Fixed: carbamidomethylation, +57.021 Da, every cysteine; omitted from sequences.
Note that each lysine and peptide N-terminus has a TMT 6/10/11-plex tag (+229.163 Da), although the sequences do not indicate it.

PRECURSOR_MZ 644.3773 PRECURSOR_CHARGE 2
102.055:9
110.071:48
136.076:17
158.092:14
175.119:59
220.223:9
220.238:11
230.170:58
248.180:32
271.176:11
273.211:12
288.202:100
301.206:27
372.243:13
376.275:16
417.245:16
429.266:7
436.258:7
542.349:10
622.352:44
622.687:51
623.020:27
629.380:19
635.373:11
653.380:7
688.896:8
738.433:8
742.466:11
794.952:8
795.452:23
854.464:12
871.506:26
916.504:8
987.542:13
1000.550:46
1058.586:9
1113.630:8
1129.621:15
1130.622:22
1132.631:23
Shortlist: {"AAGLSIEEIR": "99%"}
Molecular formula: C53[13C]4H99N14[15N]O18
Calculated monoisotopic mass: 1286.7397 Da
Mass error: +0.3 ppm
Matched intensity: 55%
Protein: Histidinol-phosphate aminotransferase (hisC, A0ABX6NED2)
Taxon: Oceanidesulfovibrio marinus
Order taken from the database: none
Annotation:
* 175.119 = y_1 +R
* 288.202 = y_2 +I
* 417.245 = y_3 +E
* 916.504 = y_8
* 987.542 = y_9 +A
* 301.206 = b_1 +A
* 372.243 = b_2 +A
* 429.266 = b_3 +G
* 542.349 = b_4 +L
* 629.380 = b_5 +S
* 742.466 = b_6 +I
* 871.506 = b_7 +E
* 1000.550 = b_8 +E
* 1113.630 = b_9 +I
* 158.092 = y_1-NH3
* 271.176 = y_2-NH3
* 273.211 = a_1
* 635.373 = precursor-H2O^2+
* 102.055 = Imm-E
* 230.170 = whole tag

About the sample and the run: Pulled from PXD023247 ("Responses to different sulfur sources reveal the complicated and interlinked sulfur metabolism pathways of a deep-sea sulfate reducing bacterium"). Organism(s): Oceanidesulfovibrio marinus. Conditions of this sample: run type: fraction series; strain: CS1; material: cells. Digestion: trypsin. Mass spectrometer Q Exactive Plus, fragmentation HCD.